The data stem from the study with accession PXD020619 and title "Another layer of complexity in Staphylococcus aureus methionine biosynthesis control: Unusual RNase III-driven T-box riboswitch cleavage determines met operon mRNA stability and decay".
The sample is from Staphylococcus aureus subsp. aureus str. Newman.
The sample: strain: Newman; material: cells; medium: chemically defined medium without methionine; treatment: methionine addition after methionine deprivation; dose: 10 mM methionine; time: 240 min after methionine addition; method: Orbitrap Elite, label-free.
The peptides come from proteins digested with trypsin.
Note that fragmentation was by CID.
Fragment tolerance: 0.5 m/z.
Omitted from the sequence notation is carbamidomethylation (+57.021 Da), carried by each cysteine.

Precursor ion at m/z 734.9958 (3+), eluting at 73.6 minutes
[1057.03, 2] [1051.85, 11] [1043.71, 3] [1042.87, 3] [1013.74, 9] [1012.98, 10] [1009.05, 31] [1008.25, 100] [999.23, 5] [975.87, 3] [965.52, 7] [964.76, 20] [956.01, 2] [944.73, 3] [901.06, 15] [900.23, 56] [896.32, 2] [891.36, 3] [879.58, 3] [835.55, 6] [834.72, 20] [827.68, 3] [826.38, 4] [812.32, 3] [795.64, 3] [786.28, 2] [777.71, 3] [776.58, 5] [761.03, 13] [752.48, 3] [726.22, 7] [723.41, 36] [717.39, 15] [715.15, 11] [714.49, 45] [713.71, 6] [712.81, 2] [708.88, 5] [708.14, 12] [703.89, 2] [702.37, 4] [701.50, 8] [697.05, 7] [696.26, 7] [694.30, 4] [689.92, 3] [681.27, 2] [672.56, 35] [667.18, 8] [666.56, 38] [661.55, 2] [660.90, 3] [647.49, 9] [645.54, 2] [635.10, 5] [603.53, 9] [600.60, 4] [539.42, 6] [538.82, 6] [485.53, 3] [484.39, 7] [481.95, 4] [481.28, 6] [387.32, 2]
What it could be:
* TSSEM[Oxidation]MEWEDGKEYPVIR (55%)
* TSSEMM[Oxidation]EWEDGKEYPVIR (45%)
Localization is not certain.
Species: Staphylococcus aureus
Measured neutral mass: 2201.966 Da
Interpreted peaks for the first candidate:
1008.25,y16++
900.23,y14++
714.49,b12++
672.56,y16+++
964.76,y15++
761.03,y12++
1051.85,y17++
647.49,y5
603.53,y10++
484.39,y4
538.82,y9++
776.58,y6
826.38,y13++
812.32,b7
777.71,y6 M+1
485.53,y4 M+1
387.32,y3